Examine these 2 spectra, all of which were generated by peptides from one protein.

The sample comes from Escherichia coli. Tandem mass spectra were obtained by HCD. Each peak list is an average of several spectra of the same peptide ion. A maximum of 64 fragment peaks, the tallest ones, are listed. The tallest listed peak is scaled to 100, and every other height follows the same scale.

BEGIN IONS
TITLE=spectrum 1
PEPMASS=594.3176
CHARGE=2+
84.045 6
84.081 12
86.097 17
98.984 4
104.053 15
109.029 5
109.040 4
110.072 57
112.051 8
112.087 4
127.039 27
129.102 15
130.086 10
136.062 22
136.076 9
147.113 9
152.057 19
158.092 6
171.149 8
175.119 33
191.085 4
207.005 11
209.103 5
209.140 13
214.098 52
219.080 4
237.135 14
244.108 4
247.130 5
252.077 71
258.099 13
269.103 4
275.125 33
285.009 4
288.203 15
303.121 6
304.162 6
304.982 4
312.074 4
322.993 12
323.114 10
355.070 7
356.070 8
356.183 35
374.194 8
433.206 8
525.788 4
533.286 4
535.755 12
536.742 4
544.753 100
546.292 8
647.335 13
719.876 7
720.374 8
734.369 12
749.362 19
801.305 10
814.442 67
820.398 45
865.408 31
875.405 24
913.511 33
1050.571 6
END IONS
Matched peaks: y1 +R at 175.119, y2 +E at 304.162, y7 at 814.442, y8 +V at 913.511, y9 +H at 1050.571, y9²⁺ at 525.788, b2 +HH at 275.125, b3 +V at 374.194, y1-NH3 at 158.092, b3-H2O at 356.183, a2 at 247.130, Imm-E-H2O at 84.045, Imm-L/I at 86.097, Imm-H at 110.072, Imm-R-NH3 at 112.087
Candidates:
- HHVPNVLSER: firm

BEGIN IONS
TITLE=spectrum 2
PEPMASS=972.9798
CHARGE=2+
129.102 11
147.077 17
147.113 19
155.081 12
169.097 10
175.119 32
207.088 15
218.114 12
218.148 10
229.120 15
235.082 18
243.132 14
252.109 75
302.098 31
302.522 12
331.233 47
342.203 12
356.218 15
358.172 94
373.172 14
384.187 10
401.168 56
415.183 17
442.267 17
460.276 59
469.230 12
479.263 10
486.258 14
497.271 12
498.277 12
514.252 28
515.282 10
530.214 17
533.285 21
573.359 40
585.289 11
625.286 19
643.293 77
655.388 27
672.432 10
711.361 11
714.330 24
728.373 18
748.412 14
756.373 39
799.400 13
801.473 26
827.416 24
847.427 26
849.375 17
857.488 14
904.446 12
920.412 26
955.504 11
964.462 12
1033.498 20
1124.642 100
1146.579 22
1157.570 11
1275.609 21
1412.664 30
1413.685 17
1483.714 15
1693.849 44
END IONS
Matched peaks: y1 +R at 175.119, y8 at 849.375, y9 +A at 920.412, y10 +I at 1033.498, y11 +L at 1146.579, y12 +E at 1275.609, y13 +H at 1412.664, y14 +A at 1483.714, y16 +PL at 1693.849, y16²⁺ at 847.427, y17²⁺ +N at 904.446, b2 +HN at 252.109, b5 +PLA at 533.285, b7 +HE at 799.400, b14²⁺ at 756.373, b2-NH3 at 235.082, b5-H2O at 515.282, prec-NH3²⁺ at 964.462, int(ELI) at 356.218, y13+i at 1413.685
Candidates:
- HNPLAHELIAASEQSGDR: firm

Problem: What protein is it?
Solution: Cytosol aminopeptidase (pepA, P68767).

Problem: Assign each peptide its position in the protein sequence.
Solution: HHVPNVLSER (63-72), HNPLAHELIAASEQSGDR (399-416).

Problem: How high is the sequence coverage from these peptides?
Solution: Of 503 residues, they cover 28 (6%).